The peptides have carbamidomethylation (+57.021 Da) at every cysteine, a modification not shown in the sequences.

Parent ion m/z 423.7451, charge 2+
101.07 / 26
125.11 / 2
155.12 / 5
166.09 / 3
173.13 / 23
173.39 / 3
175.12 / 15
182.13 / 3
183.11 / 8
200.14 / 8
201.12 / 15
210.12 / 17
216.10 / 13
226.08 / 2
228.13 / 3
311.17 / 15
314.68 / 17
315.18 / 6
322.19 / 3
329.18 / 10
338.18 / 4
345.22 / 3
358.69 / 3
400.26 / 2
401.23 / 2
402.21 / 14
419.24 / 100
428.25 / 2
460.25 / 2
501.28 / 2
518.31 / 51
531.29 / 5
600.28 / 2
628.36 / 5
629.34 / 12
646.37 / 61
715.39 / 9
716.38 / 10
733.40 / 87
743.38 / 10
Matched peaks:
m/z 175.12: y1 +R
m/z 322.19: y2 +F
m/z 419.24: y3 +P
m/z 518.31: y4 +V
m/z 646.37: y5 +Q
m/z 733.40: y6 +S
m/z 201.12: b2 +LS
m/z 329.18: b3 +Q
m/z 428.25: b4 +V
m/z 401.23: y3-H2O
m/z 402.21: y3-NH3
m/z 501.28: y4-NH3
m/z 629.34: y5-NH3
m/z 715.39: y6-H2O
m/z 716.38: y6-NH3
m/z 358.69: y6-NH3++
m/z 183.11: b2-H2O
m/z 311.17: b3-H2O
m/z 173.13: a2
m/z 400.26: a4
m/z 200.14: int(QV-CO)
m/z 216.10: int(SQ)
m/z 228.13: int(QV)
m/z 101.07: imm. Q
Peptide: LSQVPFR (prob. 99%)
Monoisotopic mass: 845.4759 Da
Mass error: -0.3 ppm
Cleavages seen: 6 of 6
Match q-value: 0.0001
Neutral mass: 845.476 Da

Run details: Sampled organism(s): Ferrimicrobium acidiphilum DSM 19497. Digest: trypsin. Peptides were fragmented with HCD and the spectra were recorded on Orbitrap Fusion.